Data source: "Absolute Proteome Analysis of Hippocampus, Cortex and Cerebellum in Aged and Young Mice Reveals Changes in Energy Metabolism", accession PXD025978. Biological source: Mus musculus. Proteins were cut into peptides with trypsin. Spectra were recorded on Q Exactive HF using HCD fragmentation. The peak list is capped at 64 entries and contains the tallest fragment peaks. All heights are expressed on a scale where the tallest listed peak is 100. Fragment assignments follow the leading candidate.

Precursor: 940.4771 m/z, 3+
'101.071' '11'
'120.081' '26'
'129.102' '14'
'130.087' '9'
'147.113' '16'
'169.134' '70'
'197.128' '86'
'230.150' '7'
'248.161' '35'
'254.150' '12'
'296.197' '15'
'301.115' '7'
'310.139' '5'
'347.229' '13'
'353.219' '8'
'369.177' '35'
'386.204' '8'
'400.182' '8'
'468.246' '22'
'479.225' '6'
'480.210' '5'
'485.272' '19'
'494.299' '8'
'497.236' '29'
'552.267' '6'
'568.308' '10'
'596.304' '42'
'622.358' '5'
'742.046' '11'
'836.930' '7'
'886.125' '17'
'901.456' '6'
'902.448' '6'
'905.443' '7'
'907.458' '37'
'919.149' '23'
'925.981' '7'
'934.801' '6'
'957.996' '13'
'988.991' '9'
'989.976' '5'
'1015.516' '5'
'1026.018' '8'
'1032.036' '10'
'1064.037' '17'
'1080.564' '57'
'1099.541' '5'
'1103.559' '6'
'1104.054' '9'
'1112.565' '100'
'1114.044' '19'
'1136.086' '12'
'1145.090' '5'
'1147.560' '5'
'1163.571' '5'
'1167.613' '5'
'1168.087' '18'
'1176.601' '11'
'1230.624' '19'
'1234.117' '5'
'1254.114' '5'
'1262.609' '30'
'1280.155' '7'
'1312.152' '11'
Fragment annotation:
imm. Q 101.071
imm. F 120.081
y1-H2O 129.102
y1-NH3 130.087
y1 147.113
a2 169.134
b2 197.128
y2-H2O 230.150
y2 248.161
PVG internal 254.150
b3 296.197
GDQ internal 301.115
PPD internal 310.139
y3 347.229
b4 353.219
PVGD internal 369.177
VGDQ internal 400.182
b5 468.246
y4 494.299
PVGDQ internal 497.236
PPDIE internal 552.267
a6 568.308
b6 596.304
y5 622.358
y13 2+ 836.930
y14 2+ 901.456
b9 905.443
y23 3+ 907.458
parent-CH4SO 3+ 919.149
parent-NH3 3+ 934.801
y15 2+ 957.996
y16 2+ 1015.516
b18 2+ 1026.018
y17-CH4SO 2+ 1032.036
y17 2+ 1064.037
y18-CH4SO 2+ 1080.564
b19 2+ 1099.541
y18-H2O 2+ 1103.559
y18-NH3 2+ 1104.054
y18 2+ 1112.565
b11 1147.560
b20 2+ 1163.571
y19-NH3 2+ 1168.087
y19 2+ 1176.601
y21-CH4SO 2+ 1230.624
y20 2+ 1234.117
y21-NH3 2+ 1254.114
y21 2+ 1262.609
y22-CH4SO 2+ 1280.155
y22 2+ 1312.152
Sequence: VPVGDQPPDIEFQIRDMLM[Oxidation]QFVTK 0.85; or VPVGDQPPDIEFQIRDM[Oxidation]LMQFVTK 0.10
Localization is not certain.
Mass error: +2.2 ppm | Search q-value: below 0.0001 | Protein match: Dynamin-1 (Dnm1, P39053) | Position in protein: 143-166 | Protein's organism: Mus musculus | Order taken from the database: F12-L18